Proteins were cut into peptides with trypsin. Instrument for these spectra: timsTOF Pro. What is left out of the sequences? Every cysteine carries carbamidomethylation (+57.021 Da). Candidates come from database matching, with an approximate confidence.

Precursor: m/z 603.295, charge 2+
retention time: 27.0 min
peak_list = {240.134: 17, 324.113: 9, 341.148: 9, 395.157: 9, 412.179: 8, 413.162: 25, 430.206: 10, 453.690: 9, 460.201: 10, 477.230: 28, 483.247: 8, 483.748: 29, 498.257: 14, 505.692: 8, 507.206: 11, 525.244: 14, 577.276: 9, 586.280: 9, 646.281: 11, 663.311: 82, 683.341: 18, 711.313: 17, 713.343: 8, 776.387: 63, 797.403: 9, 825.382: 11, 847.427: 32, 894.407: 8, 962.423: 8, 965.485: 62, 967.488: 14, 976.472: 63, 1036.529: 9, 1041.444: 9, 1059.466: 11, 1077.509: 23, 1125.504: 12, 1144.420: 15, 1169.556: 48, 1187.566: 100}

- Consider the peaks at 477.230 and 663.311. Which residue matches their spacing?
  The gap equals 186.081 and corresponds to tryptophan (W), which has a residue mass of 186.079.

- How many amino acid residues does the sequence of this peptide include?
  10 residues in total.

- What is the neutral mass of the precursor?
  1204.575 Da, from (m/z − 1.00728) × 2.

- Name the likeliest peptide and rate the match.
  QTEAIWNSEK
Reliability: confident, 99%

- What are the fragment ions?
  [(341.148, "b3-H2O"), (412.179, "b4-H2O"), (413.162, "b4-NH3"), (460.201, "y4-NH3"), (477.230, "y4"), (646.281, "y5-NH3"), (663.311, "y5"), (776.387, "y6"), (825.382, "b7-H2O"), (847.427, "y7"), (976.472, "y8"), (1041.444, "b9-H2O"), (1059.466, "b9"), (1077.509, "y9")]

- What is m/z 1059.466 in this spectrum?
  The peak at m/z 1059.466 belongs to b9, i.e. the first 9 residues (QTEAIWNSE), charge 1+.

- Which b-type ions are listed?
  b9.

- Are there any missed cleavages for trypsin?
  Missed cleavages: none.